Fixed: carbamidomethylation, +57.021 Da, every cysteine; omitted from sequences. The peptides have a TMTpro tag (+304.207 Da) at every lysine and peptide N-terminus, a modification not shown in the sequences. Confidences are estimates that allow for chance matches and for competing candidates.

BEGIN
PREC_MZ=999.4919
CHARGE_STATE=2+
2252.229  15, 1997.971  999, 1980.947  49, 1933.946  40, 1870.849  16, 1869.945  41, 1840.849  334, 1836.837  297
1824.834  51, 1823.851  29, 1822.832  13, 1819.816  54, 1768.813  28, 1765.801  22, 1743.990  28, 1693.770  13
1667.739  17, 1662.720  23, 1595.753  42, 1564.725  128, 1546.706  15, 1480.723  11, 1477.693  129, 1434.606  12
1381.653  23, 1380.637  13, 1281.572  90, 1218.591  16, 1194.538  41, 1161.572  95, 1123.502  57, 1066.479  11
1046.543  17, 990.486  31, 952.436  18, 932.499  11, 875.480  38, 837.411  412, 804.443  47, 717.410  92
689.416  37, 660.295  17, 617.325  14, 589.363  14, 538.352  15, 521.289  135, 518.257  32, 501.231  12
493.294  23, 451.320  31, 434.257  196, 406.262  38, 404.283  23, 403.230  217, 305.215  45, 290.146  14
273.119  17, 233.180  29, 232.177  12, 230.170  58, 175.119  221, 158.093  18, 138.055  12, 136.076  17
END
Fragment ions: 175.119: y1 +R, 290.146: y2 +D, 403.230: y3 +L, 518.257: y4 +D, 617.325: y5 +V, 837.411: y7 +GY, 952.436: y8 +D, 1066.479: y9 +N, 1123.502: y10 +G, 1194.538: y11 +A, 1281.572: y12 +S, 1380.637: y13 +V, 1477.693: y14 +P, 1564.725: y15 +S, 434.257: b1 +E, 521.289: b2 +S, 717.410: b4 +PV, 804.443: b5 +S, 875.480: b6 +A, 932.499: b7 +G, 1046.543: b8 +N, 1161.572: b9 +D, 1218.591: b10 +G, 1381.653: b11 +Y, 1480.723: b12 +V, 1595.753: b13 +D, 1823.851: b15 +LD, 158.093: y1-17, 273.119: y2-17, 501.231: y4-17, 1546.706: y15-18, 406.262: a1, 493.294: a2, 689.416: a4, 990.486: parent-18^2, 1997.971: parent, 136.076: imm Y, 305.215: cleaved tag
Call: ESPVSAGNDGYVDLDR (99%)
Chemical formula: C78[13C]7H133N21[15N]2O32; Calculated monoisotopic mass: 1996.9663 Da; Error: +1.5 ppm; Backbone bonds with an ion: 15 of 15; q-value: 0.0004; Protein: Protein Hook homolog 3 (HOOK3, A0A9F2NB47); Organism: Python bivittatus; Precursor neutral mass: 1996.969 Da; Order taken from the database: none

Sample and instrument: organism=Python bivittatus. The sample: material: heart ventricle tissue; mixed: pooled feeding timepoints (TMT multiplex). Digestion: trypsin. Source instrument: Q Exactive HF-X. Charge deconvolution was applied to those fragments whose charge was readable.